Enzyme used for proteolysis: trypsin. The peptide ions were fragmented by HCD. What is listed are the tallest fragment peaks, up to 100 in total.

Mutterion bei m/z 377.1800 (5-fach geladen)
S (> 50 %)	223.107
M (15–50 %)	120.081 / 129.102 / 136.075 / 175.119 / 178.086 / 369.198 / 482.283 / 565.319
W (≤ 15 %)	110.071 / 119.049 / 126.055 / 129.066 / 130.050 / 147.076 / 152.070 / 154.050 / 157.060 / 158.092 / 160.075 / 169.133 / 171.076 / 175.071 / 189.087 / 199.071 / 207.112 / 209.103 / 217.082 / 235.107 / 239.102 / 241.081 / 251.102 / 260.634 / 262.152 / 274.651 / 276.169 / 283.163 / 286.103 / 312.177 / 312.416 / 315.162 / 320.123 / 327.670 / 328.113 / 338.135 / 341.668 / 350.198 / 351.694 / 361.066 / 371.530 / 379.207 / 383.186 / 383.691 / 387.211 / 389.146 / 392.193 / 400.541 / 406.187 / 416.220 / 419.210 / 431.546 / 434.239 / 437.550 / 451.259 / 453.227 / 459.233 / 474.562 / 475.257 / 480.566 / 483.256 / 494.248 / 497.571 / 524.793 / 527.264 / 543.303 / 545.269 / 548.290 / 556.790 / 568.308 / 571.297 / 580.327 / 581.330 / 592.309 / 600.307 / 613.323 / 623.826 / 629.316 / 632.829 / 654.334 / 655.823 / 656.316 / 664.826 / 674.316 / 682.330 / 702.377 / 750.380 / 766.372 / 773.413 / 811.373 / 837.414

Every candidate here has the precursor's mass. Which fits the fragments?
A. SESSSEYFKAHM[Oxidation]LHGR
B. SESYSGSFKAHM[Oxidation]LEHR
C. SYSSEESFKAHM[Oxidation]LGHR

C.

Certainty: very likely
Peak annotations: 110.071: imm. H; 120.081: imm. F; 136.075: imm. Y; 147.076: int. SS-CO; 157.060: int. SS-H2O; 158.092: y1-NH3; 175.071: int. SS; 175.119: y1; 189.087: int. SE-CO; 199.071: int. SE-H2O; 207.112: int. SF-CO; 209.103: int. AH; 217.082: int. SE; 223.107: a2; 235.107: int. SF; 251.102: b2; 276.169: int. FK; 283.163: y5-CH4SO 2+; 312.177: y2; 315.162: y5 2+; 320.123: b3-H2O; 338.135: b3; 351.694: y6-CH4SO 2+; 369.198: y3; 371.530: y9 3+; 383.691: y6 2+; 387.211: y7-CH4SO 2+; 400.541: y10 3+; 419.210: y7 2+; 434.239: int. SFKA; 451.259: y8-CH4SO 2+; 482.283: y4; 483.256: y8 2+; 524.793: y9-CH4SO 2+; 556.790: y9 2+; 565.319: y5-CH4SO; 568.308: y10-CH4SO 2+; 600.307: y10 2+; 629.316: y5; 632.829: y11-CH4SO 2+; 655.823: y11-H2O 2+; 656.316: y11-NH3 2+; 664.826: y11 2+; 702.377: y6-CH4SO; 766.372: y6; 773.413: y7-CH4SO; 837.414: y7